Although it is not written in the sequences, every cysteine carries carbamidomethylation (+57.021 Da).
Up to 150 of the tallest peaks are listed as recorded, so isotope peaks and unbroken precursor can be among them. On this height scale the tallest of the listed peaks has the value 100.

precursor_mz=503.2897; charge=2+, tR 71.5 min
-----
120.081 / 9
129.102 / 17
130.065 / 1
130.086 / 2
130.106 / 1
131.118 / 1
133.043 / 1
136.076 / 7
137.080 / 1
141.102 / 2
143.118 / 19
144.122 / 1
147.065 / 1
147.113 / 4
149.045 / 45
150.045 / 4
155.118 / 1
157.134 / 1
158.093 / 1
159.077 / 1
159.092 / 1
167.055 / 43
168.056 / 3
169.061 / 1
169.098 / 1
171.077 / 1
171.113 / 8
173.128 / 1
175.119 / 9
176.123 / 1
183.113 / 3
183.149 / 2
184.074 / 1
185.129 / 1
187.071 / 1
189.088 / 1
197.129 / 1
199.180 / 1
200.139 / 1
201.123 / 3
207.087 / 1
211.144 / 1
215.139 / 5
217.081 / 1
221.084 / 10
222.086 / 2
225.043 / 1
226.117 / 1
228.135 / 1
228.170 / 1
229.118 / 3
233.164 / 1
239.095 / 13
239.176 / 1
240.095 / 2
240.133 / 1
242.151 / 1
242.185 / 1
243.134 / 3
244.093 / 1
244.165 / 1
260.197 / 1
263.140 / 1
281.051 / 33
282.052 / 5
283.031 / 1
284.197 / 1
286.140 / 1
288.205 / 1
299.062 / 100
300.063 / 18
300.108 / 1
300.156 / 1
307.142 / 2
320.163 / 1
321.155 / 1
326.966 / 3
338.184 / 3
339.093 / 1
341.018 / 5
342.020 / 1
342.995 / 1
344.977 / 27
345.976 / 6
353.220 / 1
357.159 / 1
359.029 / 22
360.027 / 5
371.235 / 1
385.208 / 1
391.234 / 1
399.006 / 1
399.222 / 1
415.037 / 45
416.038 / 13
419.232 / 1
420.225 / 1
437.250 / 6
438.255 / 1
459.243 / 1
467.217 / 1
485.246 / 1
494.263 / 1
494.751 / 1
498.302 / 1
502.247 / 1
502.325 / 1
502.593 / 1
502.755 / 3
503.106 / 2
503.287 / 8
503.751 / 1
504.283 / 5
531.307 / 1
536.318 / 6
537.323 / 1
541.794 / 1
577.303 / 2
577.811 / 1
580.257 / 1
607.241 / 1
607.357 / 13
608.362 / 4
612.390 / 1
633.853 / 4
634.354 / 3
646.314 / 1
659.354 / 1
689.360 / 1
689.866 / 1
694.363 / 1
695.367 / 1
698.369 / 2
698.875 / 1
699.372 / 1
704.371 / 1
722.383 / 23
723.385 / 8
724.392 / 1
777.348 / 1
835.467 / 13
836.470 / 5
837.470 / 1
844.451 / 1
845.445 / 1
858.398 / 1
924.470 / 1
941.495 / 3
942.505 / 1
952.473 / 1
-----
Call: GLLDAVVYR
Estimated confidence: confident, 99%
Modified residues: none
Matched intensity: 21%
Bond coverage: 7 of 8
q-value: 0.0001
From protein: Si:ch211-183d21.1 (si:ch211-183d21.1, A0A8P4G4I0)
Position in protein: 511-519
Stretches of unproven order: G1-L2
Explained peaks:
y1: 175.119
y2: 338.184
y3: 437.250
y4: 536.318
y5: 607.357
y6: 722.383
y7: 835.467
b2: 171.113
b3: 284.197
b4: 399.222
y1-NH3: 158.093
y2-NH3: 321.155
y3-NH3: 420.225
y6-H2O: 704.371
a2: 143.118
parent²⁺: 503.287
imm Y: 136.076
imm Y isotope: 137.080
a2 isotope: 144.122
y1 isotope: 176.123
y3 isotope: 438.255
y4 isotope: 537.323
y5 isotope: 608.362
y6 isotope: 723.385
y6 2nd isotope: 724.392
y7 isotope: 836.470
y7 2nd isotope: 837.470

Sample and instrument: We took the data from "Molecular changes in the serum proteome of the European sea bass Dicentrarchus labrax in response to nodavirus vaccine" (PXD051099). This one is from Dicentrarchus labrax. The sample: material: blood serum. Digestion protease: trypsin. Instrument = Orbitrap Exploris 480.